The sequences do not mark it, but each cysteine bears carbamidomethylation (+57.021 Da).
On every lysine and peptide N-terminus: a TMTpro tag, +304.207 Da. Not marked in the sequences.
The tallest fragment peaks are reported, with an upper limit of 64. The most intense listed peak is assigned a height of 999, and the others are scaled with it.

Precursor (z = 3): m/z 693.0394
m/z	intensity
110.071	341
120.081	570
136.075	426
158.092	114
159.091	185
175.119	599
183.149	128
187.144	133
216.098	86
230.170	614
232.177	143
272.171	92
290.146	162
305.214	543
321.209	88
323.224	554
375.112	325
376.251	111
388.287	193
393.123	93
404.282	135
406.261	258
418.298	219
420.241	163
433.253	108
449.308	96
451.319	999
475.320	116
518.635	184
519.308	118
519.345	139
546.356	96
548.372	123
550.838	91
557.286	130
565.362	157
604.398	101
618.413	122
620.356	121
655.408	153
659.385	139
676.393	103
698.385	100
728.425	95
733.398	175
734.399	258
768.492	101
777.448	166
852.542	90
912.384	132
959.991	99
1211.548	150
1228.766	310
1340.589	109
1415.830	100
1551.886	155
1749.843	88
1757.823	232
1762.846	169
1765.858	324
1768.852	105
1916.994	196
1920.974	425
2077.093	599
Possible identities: {"KEWLTNFMEDR": "90%"}
PTMs: only the fixed ones
Formula: C81[13C]14H147N19[15N]4O26S
Monoisotopic mass: 2076.0959 Da
Backbone bonds with an ion: 5 of 10
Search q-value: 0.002
Order not fixed by the main ion series: W3-L4, T5-E9
Labelled peaks: y1 +R (175.119) | y2 +D (290.146) | y7 (912.384) | y9 +WL (1211.548) | y10 +E (1340.589) | y1-NH3 (158.092) | parent (2077.093) | immonium F (120.081) | immonium W (159.091) | intact tag (305.214)

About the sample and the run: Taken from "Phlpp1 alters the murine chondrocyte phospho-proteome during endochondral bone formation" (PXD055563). The sample originates from Mus musculus. Recorded for this sample: material: chondrocytes; extract: total protein (unenriched); fraction: 02. Digested with trypsin. Mass spectrometer used: Orbitrap Fusion Lumos.